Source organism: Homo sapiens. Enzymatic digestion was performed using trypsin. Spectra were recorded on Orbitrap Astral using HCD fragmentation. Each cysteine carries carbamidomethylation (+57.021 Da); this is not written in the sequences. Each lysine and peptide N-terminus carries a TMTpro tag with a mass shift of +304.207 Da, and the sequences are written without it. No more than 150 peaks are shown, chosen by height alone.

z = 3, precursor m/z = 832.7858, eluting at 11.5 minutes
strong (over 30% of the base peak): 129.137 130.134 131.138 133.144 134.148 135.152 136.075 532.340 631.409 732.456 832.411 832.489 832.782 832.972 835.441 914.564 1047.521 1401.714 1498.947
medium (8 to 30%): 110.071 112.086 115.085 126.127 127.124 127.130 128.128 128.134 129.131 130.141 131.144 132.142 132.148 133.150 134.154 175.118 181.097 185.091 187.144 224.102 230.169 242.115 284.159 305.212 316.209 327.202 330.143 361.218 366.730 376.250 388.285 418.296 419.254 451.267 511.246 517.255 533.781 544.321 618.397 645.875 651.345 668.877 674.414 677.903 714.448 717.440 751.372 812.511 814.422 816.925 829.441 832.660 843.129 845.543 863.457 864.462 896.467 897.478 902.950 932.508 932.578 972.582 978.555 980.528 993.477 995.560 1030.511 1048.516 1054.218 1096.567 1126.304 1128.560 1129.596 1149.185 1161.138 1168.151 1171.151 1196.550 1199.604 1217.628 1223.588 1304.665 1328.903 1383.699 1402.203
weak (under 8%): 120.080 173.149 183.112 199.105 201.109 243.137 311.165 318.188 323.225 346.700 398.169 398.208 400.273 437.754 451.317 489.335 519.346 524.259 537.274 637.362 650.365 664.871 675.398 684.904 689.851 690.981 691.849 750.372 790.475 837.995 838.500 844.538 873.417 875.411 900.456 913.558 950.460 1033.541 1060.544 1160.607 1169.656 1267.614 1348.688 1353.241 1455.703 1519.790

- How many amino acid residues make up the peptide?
  Residue count: 20.

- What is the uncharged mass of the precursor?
  The value is 2495.336 Da, the product of (m/z − 1.00728) and 3.

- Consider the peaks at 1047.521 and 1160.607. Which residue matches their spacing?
  Measured gap 113.086 versus residue mass 113.084: a match to leucine or isoleucine (L/I).

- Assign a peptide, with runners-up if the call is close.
  NLVTISYPSGIPDGQLQAYR, probability 0.99

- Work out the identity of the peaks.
  m/z 112.086: immonium R-NH3
m/z 126.127: reporter
m/z 127.124: reporter
m/z 127.130: reporter
m/z 128.128: reporter
m/z 128.134: reporter
m/z 129.131: reporter
m/z 129.137: reporter
m/z 130.134: reporter
m/z 130.141: reporter
m/z 131.138: reporter
m/z 131.144: reporter
m/z 132.142: reporter
m/z 132.148: reporter
m/z 133.144: reporter
m/z 133.150: reporter
m/z 134.148: reporter
m/z 134.154: reporter
m/z 135.152: reporter
m/z 136.075: immonium Y
m/z 175.118: y1
m/z 224.102: internal PSG-H2O
m/z 242.115: internal PSG
m/z 305.212: whole tag
m/z 398.169: internal PDGQ
m/z 419.254: b1
m/z 524.259: y9++
m/z 532.340: b2
m/z 537.274: y4
m/z 631.409: b3
m/z 650.365: y5
m/z 714.448: b4-H2O
m/z 732.456: b4
m/z 832.782: prec+++
m/z 835.441: y7
m/z 845.543: b5
m/z 914.564: b6-H2O
m/z 932.578: b6
m/z 950.460: y8
m/z 1047.521: y9
m/z 1048.516: y9 iso1
m/z 1160.607: y10
m/z 1199.604: y11-H2O
m/z 1217.628: y11
m/z 1304.665: y12
m/z 1383.699: y13-H2O
m/z 1401.714: y13

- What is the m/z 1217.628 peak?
  The peak at m/z 1217.628 is the ion y11, which here means the last 11 residues (GIPDGQLQAYR), charge 1+.

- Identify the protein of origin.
  Ufm1-specific protease 2 (UFSP2, Q9NUQ7), residues 208 to 227.

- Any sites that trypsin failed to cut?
  None.